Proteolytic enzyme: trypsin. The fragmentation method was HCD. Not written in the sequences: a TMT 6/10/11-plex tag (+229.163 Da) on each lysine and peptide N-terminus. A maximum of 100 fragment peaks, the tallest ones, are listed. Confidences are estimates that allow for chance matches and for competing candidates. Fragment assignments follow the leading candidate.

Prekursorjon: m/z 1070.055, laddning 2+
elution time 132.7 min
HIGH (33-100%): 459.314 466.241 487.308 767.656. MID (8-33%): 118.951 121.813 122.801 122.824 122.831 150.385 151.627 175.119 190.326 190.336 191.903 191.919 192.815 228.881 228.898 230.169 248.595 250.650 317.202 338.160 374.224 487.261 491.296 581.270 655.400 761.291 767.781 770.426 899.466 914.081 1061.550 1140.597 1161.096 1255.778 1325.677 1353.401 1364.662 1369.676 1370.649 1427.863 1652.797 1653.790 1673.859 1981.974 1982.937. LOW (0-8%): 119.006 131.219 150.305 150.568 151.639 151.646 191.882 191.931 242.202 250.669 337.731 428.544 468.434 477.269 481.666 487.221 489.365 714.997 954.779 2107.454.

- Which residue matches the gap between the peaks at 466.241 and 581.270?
  Observed 115.029, residue mass 115.027, matched to asparagine (N) with deamidation.

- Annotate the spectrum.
  175.119 y1
230.169 tag ion
317.202 b1
374.224 b2
459.314 a3
466.241 y4
487.308 b3
581.270 y5
655.400 b5
770.426 b6
899.466 b7
1369.676 y12
1652.797 y15
1653.790 y15 isotope
1673.859 b14

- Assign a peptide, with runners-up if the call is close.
  SGLPADELQAYLAN[Deamidated]GYAR
Confidence in the match: very high
Alternatives: none close

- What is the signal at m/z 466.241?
  The peak at m/z 466.241 comes from y4, that is, the last 4 residues (GYAR), charge 1+.

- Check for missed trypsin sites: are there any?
  Zero missed sites.

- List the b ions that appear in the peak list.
  b1, b2, b3, b5, b6, b7 and b14.